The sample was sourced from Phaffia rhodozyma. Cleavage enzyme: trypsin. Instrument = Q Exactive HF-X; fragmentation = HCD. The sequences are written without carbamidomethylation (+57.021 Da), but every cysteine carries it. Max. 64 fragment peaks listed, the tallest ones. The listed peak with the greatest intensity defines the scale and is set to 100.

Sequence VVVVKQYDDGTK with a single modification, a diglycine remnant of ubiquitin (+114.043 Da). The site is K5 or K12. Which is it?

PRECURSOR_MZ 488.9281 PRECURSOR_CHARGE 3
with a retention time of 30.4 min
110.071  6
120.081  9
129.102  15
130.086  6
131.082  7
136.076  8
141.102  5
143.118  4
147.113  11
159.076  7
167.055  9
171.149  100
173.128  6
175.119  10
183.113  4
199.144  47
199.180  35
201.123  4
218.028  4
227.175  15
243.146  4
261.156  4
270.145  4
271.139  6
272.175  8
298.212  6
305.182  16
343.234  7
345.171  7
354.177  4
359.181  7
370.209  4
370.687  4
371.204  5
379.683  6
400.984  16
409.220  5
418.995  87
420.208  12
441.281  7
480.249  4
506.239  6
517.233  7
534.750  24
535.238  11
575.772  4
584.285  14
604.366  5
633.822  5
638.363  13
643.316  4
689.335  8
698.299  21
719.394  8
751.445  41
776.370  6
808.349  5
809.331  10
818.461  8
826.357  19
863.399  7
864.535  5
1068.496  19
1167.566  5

Localization to K5 is in line with y3 at 305.182, y6 at 698.299 and y7 at 826.357; localization to K12 is not. The modified residue is K5: VVVVK(+114.04)QYDDGTK.

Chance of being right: 99%
Identified fragments:
129.102 → y1-H2O
130.086 → y1-NH3
131.082 → int(GT-CO)
136.076 → Y immonium
147.113 → y1
159.076 → int(GT)
171.149 → a2
199.144 → b2
298.212 → b3
305.182 → y3
371.204 → int(K(+114.04)Q)
420.208 → y4
441.281 → int(VVK(+114.04))
534.750 → y8^2+
535.238 → y5
575.772 → y9-NH3^2+
584.285 → y9^2+
633.822 → y10^2+
698.299 → y6
808.349 → y7-H2O
809.331 → y7-NH3
826.357 → y7
1068.496 → y8
1167.566 → y9